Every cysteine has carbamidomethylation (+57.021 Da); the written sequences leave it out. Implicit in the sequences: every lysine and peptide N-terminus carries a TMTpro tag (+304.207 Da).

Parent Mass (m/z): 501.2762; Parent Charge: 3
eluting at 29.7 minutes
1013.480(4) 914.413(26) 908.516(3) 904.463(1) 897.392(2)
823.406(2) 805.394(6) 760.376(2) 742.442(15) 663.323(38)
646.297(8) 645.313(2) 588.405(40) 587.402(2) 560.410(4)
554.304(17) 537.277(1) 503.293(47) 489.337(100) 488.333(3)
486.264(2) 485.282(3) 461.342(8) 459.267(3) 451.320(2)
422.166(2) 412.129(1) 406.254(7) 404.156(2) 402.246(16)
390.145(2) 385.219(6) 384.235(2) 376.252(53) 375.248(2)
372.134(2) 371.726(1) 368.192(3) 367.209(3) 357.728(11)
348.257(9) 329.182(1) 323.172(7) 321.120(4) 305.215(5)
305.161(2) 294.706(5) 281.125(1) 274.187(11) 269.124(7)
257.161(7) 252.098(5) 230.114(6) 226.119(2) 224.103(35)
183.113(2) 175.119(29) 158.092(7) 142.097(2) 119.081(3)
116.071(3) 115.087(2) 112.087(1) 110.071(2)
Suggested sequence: ALVD(-18.01)GPCTQVR, fairly high, 90%
PTMs: dehydration on D4 | Molecular formula: C58[13C]7H109N17[15N]2O19S | Precursor mass error: +1.6 ppm | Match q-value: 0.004 | From protein: Large ribosomal subunit protein eL14 (RPL14, P50914) | Location: 36-46 | Taxon: Homo sapiens | Neutral mass: 1500.807 Da | Stretches of unproven order: D4-G5
Matched peaks:
112.087 → imm R-NH3
158.092 → y1-NH3
175.119 → y1
230.114 → TQ internal
252.098 → D(-18.01)GP internal
257.161 → y2-NH3
274.187 → y2
305.215 → tag ion
329.182 → TQV internal
348.257 → a1
372.134 → CTQ-H2O internal
376.252 → b1
384.235 → y3-H2O
385.219 → y3-NH3
390.145 → CTQ internal
402.246 → y3
412.129 → D(-18.01)GPC internal
461.342 → a2
485.282 → y4-H2O
486.264 → y4-NH3
489.337 → b2
503.293 → y4
560.410 → a3
588.405 → b3
645.313 → y5-H2O
646.297 → y5-NH3
663.323 → y5
742.442 → b5
760.376 → y6
897.392 → y8-NH3
914.413 → y8
1013.480 → y9

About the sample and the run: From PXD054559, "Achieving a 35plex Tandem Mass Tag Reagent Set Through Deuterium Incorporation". organism=Homo sapiens. The sample: material: cells. Proteolytic enzyme: trypsin. The technique used to fragment the peptides was HCD.